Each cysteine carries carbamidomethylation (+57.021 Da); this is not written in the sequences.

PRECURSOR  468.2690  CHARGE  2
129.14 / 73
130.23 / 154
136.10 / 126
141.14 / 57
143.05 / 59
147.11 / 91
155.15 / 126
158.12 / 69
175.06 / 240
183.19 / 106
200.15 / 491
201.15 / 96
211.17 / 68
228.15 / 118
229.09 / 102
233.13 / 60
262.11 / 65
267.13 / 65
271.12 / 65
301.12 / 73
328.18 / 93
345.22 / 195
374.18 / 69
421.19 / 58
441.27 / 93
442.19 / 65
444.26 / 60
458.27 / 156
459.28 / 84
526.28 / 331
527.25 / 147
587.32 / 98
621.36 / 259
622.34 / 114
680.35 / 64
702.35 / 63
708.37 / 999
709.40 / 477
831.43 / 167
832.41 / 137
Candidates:
- NLSYLGIR, 99%
Modifications: none
Elemental formula: C42H70N12O12
Protein: GDP-mannose 4,6-dehydratase (gmd, Q110G5)
Stretches of unproven order: N1-L2, G6-I7
Matched peaks:
ion	m/z
y1	175.06
y3	345.22
y4	458.27
y5	621.36
y6	708.37
b2	228.15
y1-NH3	158.12
y2-NH3	271.12
y3-NH3	328.18
y4-NH3	441.27
b2-NH3	211.17
a2	200.15
Y immonium	136.10
y5 isotope	622.34
y6 isotope	709.40

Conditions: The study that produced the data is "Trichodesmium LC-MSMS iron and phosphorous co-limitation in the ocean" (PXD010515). The sample analysed here came from Trichodesmium erythraeum IMS101. Sample details: strain: IMS101. The digest was prepared with trypsin. Measured on Orbitrap Fusion. Fragment tolerance: 0.5 m/z.